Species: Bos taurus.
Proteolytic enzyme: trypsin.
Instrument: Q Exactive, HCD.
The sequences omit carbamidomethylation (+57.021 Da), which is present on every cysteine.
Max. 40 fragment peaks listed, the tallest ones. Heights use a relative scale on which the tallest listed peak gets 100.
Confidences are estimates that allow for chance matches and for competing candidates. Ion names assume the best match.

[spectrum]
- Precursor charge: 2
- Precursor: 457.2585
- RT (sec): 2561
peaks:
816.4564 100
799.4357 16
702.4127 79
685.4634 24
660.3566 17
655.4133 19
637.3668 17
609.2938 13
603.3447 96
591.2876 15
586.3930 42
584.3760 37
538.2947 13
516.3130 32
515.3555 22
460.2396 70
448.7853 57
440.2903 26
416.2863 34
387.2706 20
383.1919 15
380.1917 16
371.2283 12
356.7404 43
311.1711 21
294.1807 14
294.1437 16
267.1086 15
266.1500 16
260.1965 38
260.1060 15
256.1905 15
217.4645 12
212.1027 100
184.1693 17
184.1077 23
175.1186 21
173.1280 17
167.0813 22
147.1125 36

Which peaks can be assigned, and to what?
y1 = 175.1186 | y3 = 387.2706 | y4 = 516.3130 | y5 = 603.3447 | y6 = 702.4127 | y7 = 816.4564 | b2 = 212.1027 | b3 = 311.1711 | y7-NH3 = 799.4357 | b3-NH3 = 294.1437 | b4-H2O = 380.1917 | a2 = 184.1077

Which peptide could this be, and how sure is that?
#1 PNVSEVLR (confidence 0.99)

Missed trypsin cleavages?
The peptide contains none.

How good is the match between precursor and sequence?
Theory gives m/z 457.2587; the error is then -0.5 ppm.

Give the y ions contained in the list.
y1, y3, y4, y5, y6 and y7.

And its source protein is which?
Alpha-ketoglutarate dehydrogenase component 4 (KGD4, P82908), residues 34 to 41.